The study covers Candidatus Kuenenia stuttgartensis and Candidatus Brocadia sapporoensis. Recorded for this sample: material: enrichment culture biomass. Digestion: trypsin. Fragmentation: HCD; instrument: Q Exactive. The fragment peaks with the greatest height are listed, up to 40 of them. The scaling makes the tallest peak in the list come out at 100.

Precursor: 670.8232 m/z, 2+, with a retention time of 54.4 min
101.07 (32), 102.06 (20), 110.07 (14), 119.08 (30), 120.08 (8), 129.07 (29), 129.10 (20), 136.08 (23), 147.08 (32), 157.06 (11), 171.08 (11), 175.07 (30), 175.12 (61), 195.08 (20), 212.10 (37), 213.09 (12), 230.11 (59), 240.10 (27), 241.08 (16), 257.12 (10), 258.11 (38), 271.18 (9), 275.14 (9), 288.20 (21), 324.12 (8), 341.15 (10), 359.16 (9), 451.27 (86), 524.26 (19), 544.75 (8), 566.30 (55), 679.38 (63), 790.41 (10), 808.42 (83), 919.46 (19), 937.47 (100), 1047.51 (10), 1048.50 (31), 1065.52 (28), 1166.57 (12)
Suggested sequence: SSTQEELDYLR
Reliability: 99%
PTMs: none
Molecular formula: C56H89N15O23
Calculated mass: 1339.6256 Da
Error: +4.7 ppm
Matched intensity: 80%
Measured neutral mass: 1339.632 Da
Peak identities: 101.07 [imm(Q)], 102.06 [imm(E)], 136.08 [imm(Y)], 147.08 [a2+], 157.06 [b2-H2O+], 175.07 [b2+], 175.12 [y1+], 212.10 [TQ-H2O internal], 230.11 [TQ internal], 258.11 [b3-H2O+], 271.18 [y2-NH3+], 288.20 [y2+], 341.15 [TQE-H2O internal], 359.16 [TQE internal], 451.27 [y3+], 524.26 [y8-H2O++], 566.30 [y4+], 679.38 [y5+], 790.41 [y6-H2O+], 808.42 [y6+], 919.46 [y7-H2O+], 937.47 [y7+], 1047.51 [y8-H2O+], 1048.50 [y8-NH3+], 1065.52 [y8+], 1166.57 [y9+]